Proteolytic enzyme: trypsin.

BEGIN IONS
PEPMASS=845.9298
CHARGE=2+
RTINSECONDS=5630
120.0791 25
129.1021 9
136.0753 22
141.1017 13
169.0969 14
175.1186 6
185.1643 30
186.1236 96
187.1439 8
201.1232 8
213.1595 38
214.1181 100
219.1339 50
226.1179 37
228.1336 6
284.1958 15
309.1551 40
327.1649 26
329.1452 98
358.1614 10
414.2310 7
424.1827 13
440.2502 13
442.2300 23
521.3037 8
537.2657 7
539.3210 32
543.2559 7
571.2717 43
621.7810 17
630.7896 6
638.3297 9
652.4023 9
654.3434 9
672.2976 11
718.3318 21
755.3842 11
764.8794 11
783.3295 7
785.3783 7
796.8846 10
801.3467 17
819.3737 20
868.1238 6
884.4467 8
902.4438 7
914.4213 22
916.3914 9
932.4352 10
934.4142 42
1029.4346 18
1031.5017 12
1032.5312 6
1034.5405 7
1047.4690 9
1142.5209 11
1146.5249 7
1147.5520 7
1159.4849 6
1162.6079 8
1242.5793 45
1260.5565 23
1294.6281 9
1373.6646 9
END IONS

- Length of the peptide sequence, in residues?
  15 residues.

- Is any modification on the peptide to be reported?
  No, none.

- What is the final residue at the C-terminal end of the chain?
  Serine, i.e. S.

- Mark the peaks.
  {"y2 +IS": 219.1339, "b2 +NV": 214.1181, "b3 +D": 329.1452, "b4 +I": 442.2300, "b5 +E": 571.2717, "b6 +F": 718.3318, "b8 +TD": 934.4142, "b12": 1373.6646, "y2-H2O": 201.1232, "a2": 186.1236, "a4": 414.2310, "LV-CO internal": 185.1643, "LV internal": 213.1595, "PQ internal": 226.1179, "PQT-H2O internal": 309.1551, "PQT internal": 327.1649, "DIE internal": 358.1614, "PQTL internal": 440.2502, "PQTLV internal": 539.3210, "PQTLVI internal": 652.4023, "imm. F": 120.0791}

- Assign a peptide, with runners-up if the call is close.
  1. NVDIEFTDPQTLVIS (confident, 99%)

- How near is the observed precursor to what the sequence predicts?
  theoretical_mz=845.9303; error=-0.6 ppm.

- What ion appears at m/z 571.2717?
  The peak at m/z 571.2717 is b5: the first 5 residues (NVDIE), charge 1+.

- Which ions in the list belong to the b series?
  b2, b3, b4, b5, b6, b8 and b12.